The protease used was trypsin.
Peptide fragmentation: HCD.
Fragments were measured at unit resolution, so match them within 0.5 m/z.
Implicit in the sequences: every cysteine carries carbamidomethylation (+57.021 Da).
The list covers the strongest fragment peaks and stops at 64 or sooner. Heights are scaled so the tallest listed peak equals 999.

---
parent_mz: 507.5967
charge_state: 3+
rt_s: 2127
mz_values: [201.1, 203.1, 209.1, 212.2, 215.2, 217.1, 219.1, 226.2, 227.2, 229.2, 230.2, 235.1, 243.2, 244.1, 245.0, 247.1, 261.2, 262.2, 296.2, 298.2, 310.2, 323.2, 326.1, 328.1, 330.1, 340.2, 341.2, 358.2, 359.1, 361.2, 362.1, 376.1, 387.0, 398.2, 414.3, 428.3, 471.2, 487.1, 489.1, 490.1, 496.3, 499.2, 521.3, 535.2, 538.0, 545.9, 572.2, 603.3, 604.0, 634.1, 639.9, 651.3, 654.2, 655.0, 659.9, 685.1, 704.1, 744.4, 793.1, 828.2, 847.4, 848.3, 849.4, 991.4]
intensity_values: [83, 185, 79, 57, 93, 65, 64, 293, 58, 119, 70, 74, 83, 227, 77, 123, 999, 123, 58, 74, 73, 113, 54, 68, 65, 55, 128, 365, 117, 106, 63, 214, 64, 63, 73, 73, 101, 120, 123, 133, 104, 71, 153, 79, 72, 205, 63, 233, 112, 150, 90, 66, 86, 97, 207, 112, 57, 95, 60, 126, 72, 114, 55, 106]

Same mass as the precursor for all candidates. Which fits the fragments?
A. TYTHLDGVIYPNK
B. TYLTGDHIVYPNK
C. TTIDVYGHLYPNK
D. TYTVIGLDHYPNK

Option C.

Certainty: very high, 99%
Fragment ions:
261.2: y2
358.2: y3
603.3: y10++
244.1: y2-NH3
376.1: b7++
659.9: y11++
545.9: y9++
203.1: b2
521.3: y4
634.1: y5
341.2: y3-NH3
828.2: y7
359.1: y3 M+1
991.4: y8
496.3: y8++
243.2: y2-H2O
298.2: b3-H2O
340.2: y3-H2O